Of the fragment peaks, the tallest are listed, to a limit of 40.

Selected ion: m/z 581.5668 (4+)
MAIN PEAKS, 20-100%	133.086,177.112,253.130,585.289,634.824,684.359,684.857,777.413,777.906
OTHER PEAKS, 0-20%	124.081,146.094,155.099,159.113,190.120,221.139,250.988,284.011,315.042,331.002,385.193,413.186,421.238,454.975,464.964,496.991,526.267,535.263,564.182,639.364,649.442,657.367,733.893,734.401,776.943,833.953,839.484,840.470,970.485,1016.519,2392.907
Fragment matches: 253.130 [y2 +PH], 585.289 [y10++], 634.824 [y11++ +V], 684.359 [y12++ +V], 733.893 [y13++ +V], 777.413 [y14++ +S], 833.953 [y15++ +L], 657.367 [b6], 413.186 [b4-H2O], 526.267 [b5-H2O], 684.857 [y12++ iso1], 734.401 [y13++ iso1]
Likeliest peptide: EMGLLLLSVVVTSRPEAFQPH
Assignment confidence: 90%
Modified residues: none
Monoisotopic mass: 2322.2406 Da
Explained intensity: 56%
Bonds covered: 7 of 20
Neutral mass: 2322.238 Da
Order not fixed by the main ion series: E1-L6, T12-Q19, P20-H21

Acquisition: The sample was sourced from Homo sapiens. Precursor fragmentation: HCD.